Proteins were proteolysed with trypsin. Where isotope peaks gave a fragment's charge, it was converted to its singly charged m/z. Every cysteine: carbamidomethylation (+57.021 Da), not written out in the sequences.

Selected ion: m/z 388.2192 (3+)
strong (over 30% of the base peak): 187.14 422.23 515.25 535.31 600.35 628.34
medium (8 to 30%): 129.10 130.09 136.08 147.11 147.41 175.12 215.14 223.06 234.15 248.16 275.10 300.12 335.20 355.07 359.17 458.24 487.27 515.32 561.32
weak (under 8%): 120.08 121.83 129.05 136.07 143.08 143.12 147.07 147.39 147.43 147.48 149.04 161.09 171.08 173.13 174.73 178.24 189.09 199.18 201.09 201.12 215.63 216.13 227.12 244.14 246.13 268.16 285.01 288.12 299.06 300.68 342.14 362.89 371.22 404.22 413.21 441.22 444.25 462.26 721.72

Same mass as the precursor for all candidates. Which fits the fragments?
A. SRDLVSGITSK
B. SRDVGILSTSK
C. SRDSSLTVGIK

B, i.e. SRDVGILSTSK.

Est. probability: 99%
Peak assignments:
m/z 129.10: y1-H2O
m/z 130.09: y1-NH3
m/z 147.11: y1
m/z 161.09: internal ST-CO
m/z 171.08: internal ST-H2O
m/z 173.13: internal LS-CO
m/z 189.09: internal ST
m/z 201.12: internal LS
m/z 216.13: y2-H2O
m/z 227.12: b2-NH3
m/z 234.15: y2
m/z 244.14: b2
m/z 335.20: y3
m/z 342.14: b3-NH3
m/z 359.17: b3
m/z 404.22: y4-H2O
m/z 422.23: y4
m/z 441.22: b4-NH3
m/z 458.24: b4
m/z 487.27: a5
m/z 515.25: b5
m/z 535.31: y5
m/z 600.35: a6
m/z 628.34: b6